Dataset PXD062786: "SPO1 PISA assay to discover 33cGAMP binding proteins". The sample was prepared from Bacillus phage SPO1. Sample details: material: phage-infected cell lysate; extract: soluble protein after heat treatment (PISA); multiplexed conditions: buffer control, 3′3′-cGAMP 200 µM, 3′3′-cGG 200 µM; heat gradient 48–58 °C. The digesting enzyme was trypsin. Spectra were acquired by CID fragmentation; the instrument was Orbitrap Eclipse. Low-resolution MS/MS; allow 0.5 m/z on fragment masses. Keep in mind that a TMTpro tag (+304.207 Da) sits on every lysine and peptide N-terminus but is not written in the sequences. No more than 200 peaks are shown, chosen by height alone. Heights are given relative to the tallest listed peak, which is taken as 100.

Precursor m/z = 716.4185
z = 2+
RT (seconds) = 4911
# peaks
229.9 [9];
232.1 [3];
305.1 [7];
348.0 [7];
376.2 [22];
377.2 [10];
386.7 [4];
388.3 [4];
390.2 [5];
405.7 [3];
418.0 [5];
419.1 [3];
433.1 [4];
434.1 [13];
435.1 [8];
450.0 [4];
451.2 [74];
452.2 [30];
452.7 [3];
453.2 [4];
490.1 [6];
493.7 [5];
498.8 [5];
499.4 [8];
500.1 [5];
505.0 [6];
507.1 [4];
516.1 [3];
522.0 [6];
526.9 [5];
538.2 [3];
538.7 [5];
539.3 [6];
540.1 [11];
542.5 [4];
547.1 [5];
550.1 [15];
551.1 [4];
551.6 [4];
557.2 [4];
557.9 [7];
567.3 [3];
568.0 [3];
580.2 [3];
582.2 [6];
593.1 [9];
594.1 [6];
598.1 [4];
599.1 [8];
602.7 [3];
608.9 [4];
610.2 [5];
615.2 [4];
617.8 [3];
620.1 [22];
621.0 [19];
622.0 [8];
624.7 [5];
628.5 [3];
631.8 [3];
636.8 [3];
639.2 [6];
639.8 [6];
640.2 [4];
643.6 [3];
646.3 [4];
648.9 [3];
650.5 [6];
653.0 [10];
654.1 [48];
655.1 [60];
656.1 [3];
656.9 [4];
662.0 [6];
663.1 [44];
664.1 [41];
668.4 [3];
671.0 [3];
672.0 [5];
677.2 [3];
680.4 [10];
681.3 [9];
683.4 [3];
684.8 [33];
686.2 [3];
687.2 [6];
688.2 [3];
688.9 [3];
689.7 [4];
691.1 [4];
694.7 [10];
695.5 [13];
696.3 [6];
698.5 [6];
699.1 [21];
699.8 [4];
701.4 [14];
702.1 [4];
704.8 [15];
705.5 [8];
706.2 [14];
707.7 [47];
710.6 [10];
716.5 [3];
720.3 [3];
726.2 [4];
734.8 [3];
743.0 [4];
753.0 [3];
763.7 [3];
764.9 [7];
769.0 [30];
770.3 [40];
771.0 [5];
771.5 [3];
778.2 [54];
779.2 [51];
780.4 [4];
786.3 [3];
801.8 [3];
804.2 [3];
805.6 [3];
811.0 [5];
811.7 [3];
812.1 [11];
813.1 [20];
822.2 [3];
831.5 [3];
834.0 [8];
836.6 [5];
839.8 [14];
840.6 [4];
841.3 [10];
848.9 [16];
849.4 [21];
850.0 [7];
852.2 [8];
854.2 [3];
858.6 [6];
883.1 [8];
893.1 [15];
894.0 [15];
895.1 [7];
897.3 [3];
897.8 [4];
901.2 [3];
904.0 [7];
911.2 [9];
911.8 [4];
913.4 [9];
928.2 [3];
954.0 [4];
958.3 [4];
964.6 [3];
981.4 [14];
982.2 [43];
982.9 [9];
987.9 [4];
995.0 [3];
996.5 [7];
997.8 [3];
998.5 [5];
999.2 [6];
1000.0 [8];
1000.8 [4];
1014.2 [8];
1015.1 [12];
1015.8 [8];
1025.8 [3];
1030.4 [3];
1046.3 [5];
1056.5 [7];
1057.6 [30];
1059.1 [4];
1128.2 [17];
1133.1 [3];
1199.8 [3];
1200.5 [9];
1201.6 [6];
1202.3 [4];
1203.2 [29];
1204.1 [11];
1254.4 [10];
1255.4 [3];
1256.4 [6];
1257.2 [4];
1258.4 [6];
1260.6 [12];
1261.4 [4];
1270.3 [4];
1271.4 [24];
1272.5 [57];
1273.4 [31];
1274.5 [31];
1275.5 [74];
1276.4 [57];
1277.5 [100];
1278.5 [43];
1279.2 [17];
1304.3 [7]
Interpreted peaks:
  451.2 y1 +K
  550.1 y2 +V
  663.1 y3 +I
  778.2 y4 +D
  893.1 y5 +N[+0.9840]
  376.2 b1 +A
  654.1 b3 +YN[+0.9840]
  769.0 b4 +D
  981.4 b6 +IV
  434.1 y1-NH3
  452.2 y1 iso1
  551.1 y2 iso1
Ranked matches:
1) AYN[+0.9840]DIVK (0.98)
PTMs: deamidation on N3
Elemental formula: C53[13C]14H108N10[15N]4O19
Calculated monoisotopic mass: 1430.8266 Da
Share of listed intensity explained: 16%
Bond coverage: 6 of 6
Measured neutral mass: 1430.822 Da
Order taken from the database: none